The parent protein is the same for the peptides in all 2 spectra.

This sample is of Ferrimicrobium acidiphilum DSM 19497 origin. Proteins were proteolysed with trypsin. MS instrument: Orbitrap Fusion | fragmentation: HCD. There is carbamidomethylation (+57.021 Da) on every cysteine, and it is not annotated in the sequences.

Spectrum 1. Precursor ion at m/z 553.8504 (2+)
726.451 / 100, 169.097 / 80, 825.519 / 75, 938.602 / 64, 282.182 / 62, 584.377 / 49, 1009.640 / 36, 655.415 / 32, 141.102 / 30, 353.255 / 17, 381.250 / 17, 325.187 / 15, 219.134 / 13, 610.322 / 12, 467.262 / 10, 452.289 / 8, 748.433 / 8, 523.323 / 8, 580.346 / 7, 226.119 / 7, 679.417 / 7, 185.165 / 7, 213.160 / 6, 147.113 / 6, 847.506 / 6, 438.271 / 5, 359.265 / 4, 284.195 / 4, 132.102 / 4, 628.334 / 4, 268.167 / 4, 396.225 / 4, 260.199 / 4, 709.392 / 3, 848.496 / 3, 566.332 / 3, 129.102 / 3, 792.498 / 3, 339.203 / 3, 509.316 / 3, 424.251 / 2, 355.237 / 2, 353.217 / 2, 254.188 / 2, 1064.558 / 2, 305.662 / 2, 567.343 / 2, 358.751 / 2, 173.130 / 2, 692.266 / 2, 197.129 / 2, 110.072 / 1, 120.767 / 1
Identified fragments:
- 129.10: y1-H2O+
- 141.10: a2+
- 147.11: y1+
- 169.10: b2+
- 185.17: LV-CO internal
- 213.16: LV internal
- 226.12: PQ internal
- 254.19: a3+
- 260.20: y2+
- 282.18: b3+
- 284.20: ALV internal
- 325.19: PQV internal
- 339.20: VAAP internal
- 353.26: a4+
- 355.24: ALVA internal
- 359.27: y3+
- 381.25: b4+
- 396.23: APQV internal
- 438.27: PQVI internal
- 452.29: b5+
- 523.32: b6+
- 584.38: y5+
- 655.42: y6+
- 726.45: y7+
- 748.43: b8+
- 825.52: y8+
- 847.51: b9+
- 938.60: y9+
- 1009.64: y10+
Leading candidate: PALVAAPQVIK
Estimated probability: 0.99

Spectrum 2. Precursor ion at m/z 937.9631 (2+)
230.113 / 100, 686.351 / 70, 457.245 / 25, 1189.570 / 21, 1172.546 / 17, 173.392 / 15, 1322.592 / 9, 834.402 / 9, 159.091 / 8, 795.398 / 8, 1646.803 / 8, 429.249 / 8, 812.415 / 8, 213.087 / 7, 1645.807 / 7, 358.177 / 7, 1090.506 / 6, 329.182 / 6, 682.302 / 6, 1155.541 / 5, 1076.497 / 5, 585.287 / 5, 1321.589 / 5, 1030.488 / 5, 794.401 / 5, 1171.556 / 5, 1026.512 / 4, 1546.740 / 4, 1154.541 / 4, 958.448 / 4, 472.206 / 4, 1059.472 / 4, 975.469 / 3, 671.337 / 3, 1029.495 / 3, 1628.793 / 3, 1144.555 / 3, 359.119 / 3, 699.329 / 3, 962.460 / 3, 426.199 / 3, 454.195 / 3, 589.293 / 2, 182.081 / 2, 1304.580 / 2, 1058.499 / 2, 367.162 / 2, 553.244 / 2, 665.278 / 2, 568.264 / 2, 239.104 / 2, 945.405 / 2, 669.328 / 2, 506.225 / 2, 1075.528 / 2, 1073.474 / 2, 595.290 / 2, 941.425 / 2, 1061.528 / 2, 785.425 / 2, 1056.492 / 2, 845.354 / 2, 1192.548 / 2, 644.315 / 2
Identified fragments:
- 213.09: y2-NH3+
- 230.11: y2+
- 329.18: y3+
- 358.18: PPY internal
- 359.12: b3+
- 454.20: b4-H2O+
- 457.25: VPPY internal
- 472.21: b4+
- 506.23: NLYD internal
- 568.26: b5-NH3+
- 585.29: b5+
- 589.29: y5+
- 669.33: y6-NH3+
- 671.34: a6+
- 682.30: b6-NH3+
- 686.35: y6+
- 699.33: b6+
- 785.43: y7+
- 794.40: b7-H2O+
- 795.40: b7-NH3+
- 812.42: b7+
- 958.45: b8-NH3+
- 975.47: b8+
- 1073.47: b9-NH3+
- 1090.51: b9+
- 1171.56: b10-H2O+
- 1172.55: b10-NH3+
- 1189.57: b10+
- 1546.74: b13+
- 1628.79: b14-NH3+
- 1645.81: b14+
- 1646.80: b14+ 13C
Leading candidate: ENDLLNLYDVPPYVPN
Estimated probability: 0.95

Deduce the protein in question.
DUF929 domain-containing protein (FEAC_12650, A0A0D8FV04).

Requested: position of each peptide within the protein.
PALVAAPQVIK (74-84), ENDLLNLYDVPPYVPN (179-194).

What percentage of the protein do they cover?
27 of the 280 residues, or 10%.